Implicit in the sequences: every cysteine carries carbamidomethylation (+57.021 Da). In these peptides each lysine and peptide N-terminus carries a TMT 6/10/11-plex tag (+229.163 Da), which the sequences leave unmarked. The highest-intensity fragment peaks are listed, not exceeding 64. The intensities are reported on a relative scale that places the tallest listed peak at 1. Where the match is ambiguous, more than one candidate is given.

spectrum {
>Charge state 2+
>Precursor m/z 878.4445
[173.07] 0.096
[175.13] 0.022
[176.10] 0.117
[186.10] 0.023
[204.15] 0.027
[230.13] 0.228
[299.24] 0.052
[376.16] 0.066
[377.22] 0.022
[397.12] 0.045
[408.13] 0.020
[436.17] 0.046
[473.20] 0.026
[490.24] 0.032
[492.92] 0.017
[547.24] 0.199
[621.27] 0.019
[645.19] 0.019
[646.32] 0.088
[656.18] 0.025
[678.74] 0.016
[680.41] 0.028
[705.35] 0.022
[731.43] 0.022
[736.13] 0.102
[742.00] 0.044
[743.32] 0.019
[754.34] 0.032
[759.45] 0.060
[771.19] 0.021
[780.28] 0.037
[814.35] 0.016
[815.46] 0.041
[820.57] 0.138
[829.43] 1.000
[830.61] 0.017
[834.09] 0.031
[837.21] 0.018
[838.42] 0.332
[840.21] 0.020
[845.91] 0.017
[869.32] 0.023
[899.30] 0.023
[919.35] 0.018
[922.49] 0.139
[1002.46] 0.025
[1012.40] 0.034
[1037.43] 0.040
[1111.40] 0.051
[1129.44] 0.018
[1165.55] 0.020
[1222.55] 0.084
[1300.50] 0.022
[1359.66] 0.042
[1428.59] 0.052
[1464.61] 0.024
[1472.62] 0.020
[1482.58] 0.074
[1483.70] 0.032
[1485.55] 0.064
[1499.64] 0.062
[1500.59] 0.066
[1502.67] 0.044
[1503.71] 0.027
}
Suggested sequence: S[+79.9663]HGQDYLVGNK
Certainty: high
Modified residues: phosphorylation on S1 | Elemental formula: C68[13C]8H121N18[15N]2O25P | Precursor mass error: -0.8 ppm | Residues whose order the peaks leave open: none
Explained peaks:
376.16	y1
377.22	y1 13C
397.12	b1
436.17	b2-H3PO4
473.20	y2-NH3
490.24	y2
547.24	y3
621.27	b4-H3PO4
646.32	y4
680.41	y10++
736.13	b5-H3PO4
759.45	y5
829.43	precursor-H3PO4++
869.32	precursor-H2O++
899.30	b6-H3PO4
922.49	y6
1012.40	b7-H3PO4
1037.43	y7
1111.40	b8-H3PO4
1165.55	y8
1222.55	y9
1359.66	y10

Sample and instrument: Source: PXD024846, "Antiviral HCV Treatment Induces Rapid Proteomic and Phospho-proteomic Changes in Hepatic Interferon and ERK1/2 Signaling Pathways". The analysed material came from Homo sapiens. Sample details: material: liver biopsy; clinical group: chronic hepatitis C virus infection; treatment: before and after direct-acting antiviral therapy mixed in TMT plex. What were the spectra measured on? Orbitrap Fusion. Fragment masses are of low resolution, good to about 0.5 m/z.